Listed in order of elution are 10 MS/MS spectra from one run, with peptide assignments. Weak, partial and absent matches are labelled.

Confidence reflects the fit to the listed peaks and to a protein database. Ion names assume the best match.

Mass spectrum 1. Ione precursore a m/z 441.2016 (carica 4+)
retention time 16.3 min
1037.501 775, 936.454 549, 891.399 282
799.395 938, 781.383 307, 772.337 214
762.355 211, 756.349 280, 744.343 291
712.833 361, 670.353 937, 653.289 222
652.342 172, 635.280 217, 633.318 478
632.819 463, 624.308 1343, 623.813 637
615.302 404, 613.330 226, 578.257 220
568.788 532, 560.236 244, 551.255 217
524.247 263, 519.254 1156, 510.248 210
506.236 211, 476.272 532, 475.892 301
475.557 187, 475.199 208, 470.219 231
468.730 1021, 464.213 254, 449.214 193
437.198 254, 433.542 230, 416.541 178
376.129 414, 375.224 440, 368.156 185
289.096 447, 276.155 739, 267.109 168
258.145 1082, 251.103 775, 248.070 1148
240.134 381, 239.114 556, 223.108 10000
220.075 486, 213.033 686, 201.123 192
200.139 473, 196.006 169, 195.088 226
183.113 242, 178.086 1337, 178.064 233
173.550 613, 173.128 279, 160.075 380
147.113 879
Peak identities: 147.113 = y(1), 276.155 = y(2), 375.224 = y(3), 476.272 = y(4), 613.330 = y(5), 670.353 = y(6), 799.395 = y(7), 936.454 = y(8), 468.730 = y(8) 2+, 1037.501 = y(9), 519.254 = y(9) 2+, 568.788 = y(10) 2+, 632.819 = y(11) 2+, 712.833 = y(12) 2+, 475.557 = y(12) 3+, 756.349 = y(13) 2+, 251.103 = b(2), 258.145 = y(2)-H2O, 652.342 = y(6)-H2O, 781.383 = y(7)-H2O, 510.248 = y(9)-H2O 2+, 623.813 = y(11)-H2O 2+, 624.308 = y(11)-NH3 2+, 223.108 = a(2), 173.128 = internal VT-CO, 183.113 = internal VT-H2O, 195.088 = internal GH, 201.123 = internal VT, 220.075 = internal SC[+57.0215]-CO, 239.114 = internal TH, 248.070 = internal SC[+57.0215], 267.109 = internal HE, 289.096 = internal C[+57.0215]Q, 368.156 = internal THE, 376.129 = internal SC[+57.0215]Q, 475.199 = internal SC[+57.0215]QV, 475.892 = y(12) 3+ 13C, 633.318 = y(11) 2+ 13C
Best candidate: SYSC[+57.0215]QVTHEGHTVEK, 99%
PTMs: carbamidomethylation on C4 | Calculated mass: 1760.7788 Da | Mass error: -0.9 ppm | Bond coverage: 13 of 14

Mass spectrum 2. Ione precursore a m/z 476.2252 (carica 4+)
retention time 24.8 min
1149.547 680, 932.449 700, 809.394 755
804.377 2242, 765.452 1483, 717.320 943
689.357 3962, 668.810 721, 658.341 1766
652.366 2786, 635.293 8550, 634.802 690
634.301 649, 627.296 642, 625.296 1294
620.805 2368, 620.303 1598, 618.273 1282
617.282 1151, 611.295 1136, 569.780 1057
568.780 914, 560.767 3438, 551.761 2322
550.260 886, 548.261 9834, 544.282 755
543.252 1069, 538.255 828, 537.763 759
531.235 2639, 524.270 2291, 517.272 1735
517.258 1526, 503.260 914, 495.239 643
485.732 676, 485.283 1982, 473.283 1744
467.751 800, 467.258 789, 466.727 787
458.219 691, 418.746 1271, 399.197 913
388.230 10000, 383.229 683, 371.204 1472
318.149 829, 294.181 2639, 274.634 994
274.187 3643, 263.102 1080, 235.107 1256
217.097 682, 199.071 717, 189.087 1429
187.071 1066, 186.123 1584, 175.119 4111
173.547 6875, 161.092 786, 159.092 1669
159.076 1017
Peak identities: 175.119 = y(1), 274.187 = y(2), 388.230 = y(3), 548.261 = y(4), 274.634 = y(4) 2+, 635.293 = y(5), 318.149 = y(5) 2+, 159.076 = b(1), 560.767 = b(9) 2+, 634.301 = b(10) 2+, 371.204 = y(3)-NH3, 531.235 = y(4)-NH3, 617.282 = y(5)-H2O, 543.252 = b(4)-NH3, 551.761 = b(9)-H2O 2+, 625.296 = b(10)-H2O 2+, 668.810 = b(11)-H2O 2+, 217.097 = internal SF-H2O, 235.107 = internal SF, 159.092 = immonium W, 634.802 = b(10) 2+ 13C
Best candidate: [+57.0215]-TSKWEKTDSFSC[+57.0215]NVR, 45% or TSKWEK[+57.0215]TDSFSC[+57.0215]NVR, 15%
The fragments leave the site open.

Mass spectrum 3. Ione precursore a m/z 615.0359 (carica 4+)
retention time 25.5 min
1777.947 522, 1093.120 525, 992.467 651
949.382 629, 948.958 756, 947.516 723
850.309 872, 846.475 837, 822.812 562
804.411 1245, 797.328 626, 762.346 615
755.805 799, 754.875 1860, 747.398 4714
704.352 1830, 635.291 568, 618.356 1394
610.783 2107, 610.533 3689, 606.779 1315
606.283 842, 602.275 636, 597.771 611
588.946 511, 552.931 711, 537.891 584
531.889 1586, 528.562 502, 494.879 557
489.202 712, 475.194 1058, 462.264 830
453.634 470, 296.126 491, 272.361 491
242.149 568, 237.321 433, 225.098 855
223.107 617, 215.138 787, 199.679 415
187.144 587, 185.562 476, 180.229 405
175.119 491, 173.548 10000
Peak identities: 175.119 = y(1), 462.264 = y(4), 618.356 = y(5), 747.398 = y(6), 846.475 = y(7), 947.516 = y(8), 704.352 = y(12) 2+, 754.875 = y(13) 2+, 804.411 = y(14) 2+, 225.098 = b(2), 475.194 = b(4), 850.309 = b(7), 949.382 = b(8), 755.805 = b(13) 2+, 537.891 = b(14) 3+, 797.328 = b(14)-H2O 2+, 610.533 = precursor-H2O 4+, 610.783 = precursor-NH3 4+
Best candidate: HSSYSC[+57.0215]QVTHEGHTVEK[+27.9949]SLSR, 70% or HSSYSC[+57.0215]QVTHEGHTVEKSLS[+27.9949]R, 10% or HSSYSC[+57.0215]QVTHEGHTVEKS[+27.9949]LSR, 10%
The fragments leave the site open.

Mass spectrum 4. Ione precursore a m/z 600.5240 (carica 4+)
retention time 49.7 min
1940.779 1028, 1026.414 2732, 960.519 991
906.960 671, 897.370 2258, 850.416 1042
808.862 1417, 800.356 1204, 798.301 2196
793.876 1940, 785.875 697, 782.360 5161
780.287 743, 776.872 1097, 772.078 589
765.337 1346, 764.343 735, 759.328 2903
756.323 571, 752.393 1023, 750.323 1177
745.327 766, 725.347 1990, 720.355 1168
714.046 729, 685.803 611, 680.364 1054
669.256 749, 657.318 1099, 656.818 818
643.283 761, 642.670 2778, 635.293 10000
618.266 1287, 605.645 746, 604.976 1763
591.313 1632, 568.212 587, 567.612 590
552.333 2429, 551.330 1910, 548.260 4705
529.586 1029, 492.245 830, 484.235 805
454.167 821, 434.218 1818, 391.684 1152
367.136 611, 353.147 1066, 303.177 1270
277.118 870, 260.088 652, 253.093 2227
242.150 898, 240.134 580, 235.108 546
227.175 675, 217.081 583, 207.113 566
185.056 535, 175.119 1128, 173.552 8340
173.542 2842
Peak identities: 175.119 = y(1), 303.177 = y(2), 434.218 = y(3), 548.260 = y(4), 635.293 = y(5), 782.360 = y(6), 391.684 = y(6) 2+, 253.093 = b(2), 367.136 = b(3), 454.167 = b(4), 568.212 = b(5), 669.256 = b(6), 798.301 = b(7), 897.370 = b(8), 1026.414 = b(9), 759.328 = b(13) 2+, 808.862 = b(14) 2+, 618.266 = y(5)-NH3, 764.343 = y(6)-H2O, 765.337 = y(6)-NH3, 780.287 = b(7)-H2O, 685.803 = b(12)-H2O 2+, 750.323 = b(13)-H2O 2+, 800.356 = b(14)-NH3 2+, 207.113 = internal FS-CO, 217.081 = internal SE, 235.108 = internal FS, 492.245 = internal EKFS
Best candidate: DHNSNTEVEKFSEVFSNMQR as its M+1 isotope, 99%
PTMs: none | Calculated mass: 2397.0655 Da | Bond coverage: 15 of 19 | Taxon: Mus musculus

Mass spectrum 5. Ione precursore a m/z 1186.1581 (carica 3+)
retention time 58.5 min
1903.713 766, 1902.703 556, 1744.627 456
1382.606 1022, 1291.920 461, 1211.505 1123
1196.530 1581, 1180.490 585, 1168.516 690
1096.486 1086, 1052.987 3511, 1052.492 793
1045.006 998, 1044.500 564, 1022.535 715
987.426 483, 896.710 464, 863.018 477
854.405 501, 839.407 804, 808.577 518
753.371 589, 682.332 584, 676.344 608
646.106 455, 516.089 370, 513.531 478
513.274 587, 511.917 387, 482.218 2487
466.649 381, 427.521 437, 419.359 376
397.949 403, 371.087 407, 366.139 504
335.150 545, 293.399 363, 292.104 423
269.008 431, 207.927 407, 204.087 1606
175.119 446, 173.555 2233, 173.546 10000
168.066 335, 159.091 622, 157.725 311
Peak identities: 175.119 = y(1), 335.150 = y(2), 482.218 = y(3), 682.332 = y(5), 753.371 = y(6), 1096.486 = y(9), 1211.505 = y(10), 1902.703 = y(15), 513.274 = b(5), 676.344 = b(6), 839.407 = b(7), 1196.530 = b(10), 1382.606 = b(11), 159.091 = immonium W, 1903.713 = y(15) 13C
Best candidate: GRAEVYYNNEWGTIC[+57.0215]DDDWDNNDATVFC[+57.0215]R as its M+1 isotope, 90%
PTMs: carbamidomethylation on C15 and carbamidomethylation on C28 | Calculated mass: 3554.4528 Da | Bond coverage: 13 of 28 | Taxon: Mus musculus

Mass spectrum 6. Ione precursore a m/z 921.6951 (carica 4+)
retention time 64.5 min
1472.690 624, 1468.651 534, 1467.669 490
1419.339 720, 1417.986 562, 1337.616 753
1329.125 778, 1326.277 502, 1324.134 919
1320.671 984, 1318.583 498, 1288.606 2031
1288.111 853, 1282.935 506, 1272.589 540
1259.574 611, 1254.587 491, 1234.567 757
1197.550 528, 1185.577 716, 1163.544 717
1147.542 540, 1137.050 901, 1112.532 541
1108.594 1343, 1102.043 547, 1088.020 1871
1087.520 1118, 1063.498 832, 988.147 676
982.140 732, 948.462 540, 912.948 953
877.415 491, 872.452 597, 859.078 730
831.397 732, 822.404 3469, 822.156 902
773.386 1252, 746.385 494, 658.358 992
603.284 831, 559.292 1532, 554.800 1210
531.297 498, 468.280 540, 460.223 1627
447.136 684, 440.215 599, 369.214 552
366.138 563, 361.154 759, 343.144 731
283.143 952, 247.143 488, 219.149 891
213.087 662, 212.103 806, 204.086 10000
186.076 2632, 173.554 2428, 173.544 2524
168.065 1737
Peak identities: 1108.594 = y(10), 554.800 = y(10) 2+, 1320.671 = y(12), 1087.520 = y(20) 2+, 1137.050 = y(21) 2+, 859.078 = y(24) 3+, 822.156 = y(31) 4+, 1472.690 = y(28)-NH3 2+, 283.143 = a(2), 822.404 = y(31) 4+ 13C, 1088.020 = y(20) 2+ 13C
Best candidate: FYSPNIMALASSQVGEDSLSHQPDPAIGVHLMDR as its M+1 isotope, 35%

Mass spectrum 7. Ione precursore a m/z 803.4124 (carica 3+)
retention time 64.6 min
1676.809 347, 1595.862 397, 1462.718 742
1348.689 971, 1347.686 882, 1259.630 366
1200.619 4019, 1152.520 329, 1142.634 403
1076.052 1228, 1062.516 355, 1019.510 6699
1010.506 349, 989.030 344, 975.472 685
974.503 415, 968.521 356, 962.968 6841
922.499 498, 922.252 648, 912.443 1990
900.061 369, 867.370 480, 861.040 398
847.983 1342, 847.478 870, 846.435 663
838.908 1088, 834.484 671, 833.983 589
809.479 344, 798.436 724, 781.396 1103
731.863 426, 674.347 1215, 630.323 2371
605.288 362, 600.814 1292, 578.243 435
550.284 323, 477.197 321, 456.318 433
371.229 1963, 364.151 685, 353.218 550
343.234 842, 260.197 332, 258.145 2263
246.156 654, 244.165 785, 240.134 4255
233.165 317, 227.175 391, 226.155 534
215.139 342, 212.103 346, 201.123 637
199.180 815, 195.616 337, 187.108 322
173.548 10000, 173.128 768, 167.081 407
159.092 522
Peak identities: 605.288 = y(5), 975.472 = y(8), 1200.619 = y(10), 600.814 = y(10) 2+, 1347.686 = y(11), 674.347 = y(11) 2+, 1462.718 = y(12), 731.863 = y(12) 2+, 781.396 = y(13) 2+, 1676.809 = y(14), 838.908 = y(14) 2+, 912.443 = y(15) 2+, 962.968 = y(16) 2+, 1019.510 = y(17) 2+, 1076.052 = y(18) 2+, 258.145 = b(3), 371.229 = b(4), 201.123 = y(2)-NH3, 1010.506 = y(17)-H2O 2+, 240.134 = b(3)-H2O, 353.218 = b(4)-H2O, 343.234 = a(4), 199.180 = internal LI-CO, 215.139 = internal IT, 226.155 = internal PK, 227.175 = internal LI, 364.151 = internal TFD, 477.197 = internal FDVD, 1348.689 = y(11) 13C
Best candidate: GSLIITFDVDFPKEQLT[+27.9949]EEAK, 85%
PTMs: formylation on T17 | Calculated mass: 2407.2159 Da | Mass error: -0.2 ppm | Bond coverage: 11 of 20 | Taxon: Mus musculus

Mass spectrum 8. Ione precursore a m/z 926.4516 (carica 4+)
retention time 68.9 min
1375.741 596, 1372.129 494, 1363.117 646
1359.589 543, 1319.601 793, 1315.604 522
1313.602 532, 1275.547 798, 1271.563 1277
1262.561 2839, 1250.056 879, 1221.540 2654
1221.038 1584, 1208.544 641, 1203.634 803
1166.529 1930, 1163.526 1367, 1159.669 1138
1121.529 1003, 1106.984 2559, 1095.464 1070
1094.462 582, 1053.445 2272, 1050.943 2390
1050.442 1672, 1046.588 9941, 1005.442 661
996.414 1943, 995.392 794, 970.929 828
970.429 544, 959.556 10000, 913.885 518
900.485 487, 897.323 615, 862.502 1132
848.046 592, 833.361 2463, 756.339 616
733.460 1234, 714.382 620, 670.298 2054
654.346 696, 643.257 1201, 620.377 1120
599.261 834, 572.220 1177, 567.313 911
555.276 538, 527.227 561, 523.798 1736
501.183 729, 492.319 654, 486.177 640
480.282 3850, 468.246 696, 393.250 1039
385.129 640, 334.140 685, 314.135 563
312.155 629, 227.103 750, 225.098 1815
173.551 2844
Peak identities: 393.250 = y(3), 492.319 = y(4), 620.377 = y(5), 733.460 = y(6), 862.502 = y(7), 959.556 = y(8), 480.282 = y(8) 2+, 1046.588 = y(9), 523.798 = y(9) 2+, 1159.669 = y(10), 1375.741 = y(12), 225.098 = b(2), 385.129 = b(3), 486.177 = b(4), 599.261 = b(5), 670.298 = b(6), 833.361 = b(7), 1053.445 = b(9), 527.227 = b(9) 2+, 1166.529 = b(10), 1313.602 = b(11), 913.885 = b(15) 2+, 970.429 = b(16) 2+, 1050.442 = b(17) 2+, 1106.984 = b(18) 2+, 1163.526 = b(19) 2+, 1221.038 = b(20) 2+, 1271.563 = b(21) 2+, 848.046 = b(21) 3+, 1262.561 = b(21)-H2O 2+, 227.103 = internal PE, 314.135 = internal SPE, 468.246 = internal PEIQ, 567.313 = internal PEIQV, 714.382 = internal PEIQVF, 970.929 = b(16) 2+ 13C, 1050.943 = b(17) 2+ 13C, 1221.540 = b(20) 2+ 13C
Best candidate: SHC[+57.0215]TLAYYGIFC[+57.0215]DTHIC[+57.0215]LLDTISPEIQVFVK as its M+2 isotope, 99%
PTMs: carbamidomethylation on C3, carbamidomethylation on C12 and carbamidomethylation on C17 | Calculated mass: 3699.7775 Da | Bond coverage: 23 of 30 | Taxon: Mus musculus

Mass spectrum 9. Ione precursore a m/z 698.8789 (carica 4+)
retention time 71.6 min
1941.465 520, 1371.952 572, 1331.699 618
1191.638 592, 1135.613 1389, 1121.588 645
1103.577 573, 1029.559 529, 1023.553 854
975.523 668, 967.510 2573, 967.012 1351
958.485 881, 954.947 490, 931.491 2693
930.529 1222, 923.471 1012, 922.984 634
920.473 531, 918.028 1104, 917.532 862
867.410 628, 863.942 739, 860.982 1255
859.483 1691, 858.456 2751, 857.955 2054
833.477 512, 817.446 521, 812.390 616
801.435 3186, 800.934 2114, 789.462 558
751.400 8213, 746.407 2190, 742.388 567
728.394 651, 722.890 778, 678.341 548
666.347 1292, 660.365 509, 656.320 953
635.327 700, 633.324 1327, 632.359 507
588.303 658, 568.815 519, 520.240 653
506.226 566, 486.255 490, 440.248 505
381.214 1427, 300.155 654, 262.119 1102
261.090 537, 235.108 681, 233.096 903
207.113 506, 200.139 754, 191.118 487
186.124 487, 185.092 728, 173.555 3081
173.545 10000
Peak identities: 381.214 = y(3), 975.523 = y(8), 1103.577 = y(9), 1331.699 = y(11), 666.347 = y(11) 2+, 722.890 = y(12) 2+, 751.400 = y(13) 2+, 800.934 = y(14) 2+, 857.955 = y(15) 2+, 931.491 = y(16) 2+, 967.012 = y(17) 2+, 1023.553 = y(18) 2+, 235.108 = b(2), 520.240 = b(5), 633.324 = b(6), 746.407 = b(7), 930.529 = b(9), 1191.638 = b(11), 958.485 = y(8)-NH3, 922.984 = y(16)-NH3 2+, 728.394 = b(7)-H2O, 207.113 = a(2), 262.119 = internal FN, 300.155 = internal GIE, 801.435 = y(14) 2+ 13C, 858.456 = y(15) 2+ 13C, 967.510 = y(17) 2+ 13C
Best candidate: FSGLDLLLAFNVGIEVQGRLMHFSK as its M+1 isotope, 99%
PTMs: none | Calculated mass: 2790.4891 Da | Bond coverage: 14 of 24 | Taxon: Mus musculus

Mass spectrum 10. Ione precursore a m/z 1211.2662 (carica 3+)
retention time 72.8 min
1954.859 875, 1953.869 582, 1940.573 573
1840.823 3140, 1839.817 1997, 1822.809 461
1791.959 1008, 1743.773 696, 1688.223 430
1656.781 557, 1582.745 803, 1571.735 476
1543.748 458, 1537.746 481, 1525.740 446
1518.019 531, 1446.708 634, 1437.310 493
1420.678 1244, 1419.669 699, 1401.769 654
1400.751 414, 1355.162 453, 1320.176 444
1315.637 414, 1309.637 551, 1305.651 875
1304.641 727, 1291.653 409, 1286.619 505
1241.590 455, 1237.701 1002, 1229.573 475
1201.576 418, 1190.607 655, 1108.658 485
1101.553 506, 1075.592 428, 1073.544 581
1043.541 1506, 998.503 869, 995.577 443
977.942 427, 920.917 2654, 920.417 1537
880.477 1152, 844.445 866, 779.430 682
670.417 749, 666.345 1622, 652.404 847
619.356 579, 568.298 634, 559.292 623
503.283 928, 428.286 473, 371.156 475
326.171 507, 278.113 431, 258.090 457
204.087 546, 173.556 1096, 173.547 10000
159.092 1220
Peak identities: 503.283 = y(4), 666.345 = y(5), 779.430 = y(6), 880.477 = y(7), 1043.541 = y(8), 1190.607 = y(9), 1304.641 = y(10), 1419.669 = y(11), 1582.745 = y(12), 1839.817 = y(14), 920.417 = y(14) 2+, 1953.869 = y(15), 670.417 = b(6), 995.577 = b(9), 1108.658 = b(10), 1237.701 = b(11), 619.356 = b(11) 2+, 1400.751 = b(12), 1822.809 = y(14)-NH3, 1571.735 = y(25)-H2O 2+, 652.404 = b(6)-H2O, 326.171 = internal PEV, 428.286 = internal LKVS, 568.298 = internal PEVLE, 920.917 = y(14) 2+ 13C, 1305.651 = y(10) 13C, 1420.678 = y(11) 13C, 1840.823 = y(14) 13C, 1954.859 = y(15) 13C
Best candidate: ELKVSLPEVLEYLYNPC[+57.0215]YDNFYTLYENLK as its M+2 isotope, 98%
PTMs: carbamidomethylation on C17 | Calculated mass: 3628.7687 Da | Bond coverage: 16 of 28 | Taxon: Mus musculus

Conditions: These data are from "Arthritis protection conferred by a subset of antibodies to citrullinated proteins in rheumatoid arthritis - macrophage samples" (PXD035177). The biological source of the sample is Mus musculus. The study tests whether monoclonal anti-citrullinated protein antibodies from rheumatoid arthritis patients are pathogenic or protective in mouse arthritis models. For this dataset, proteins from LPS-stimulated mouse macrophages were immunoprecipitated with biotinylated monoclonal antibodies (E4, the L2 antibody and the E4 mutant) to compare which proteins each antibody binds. Conditions of this sample: material: macrophage protein extract; treatment: LPS stimulation overnight; dose: 500 ng/ml LPS; extract: immunoprecipitation with biotinylated monoclonal antibody. Proteolysis was carried out with trypsin. Spectra from Orbitrap Fusion Lumos, fragmentation method HCD.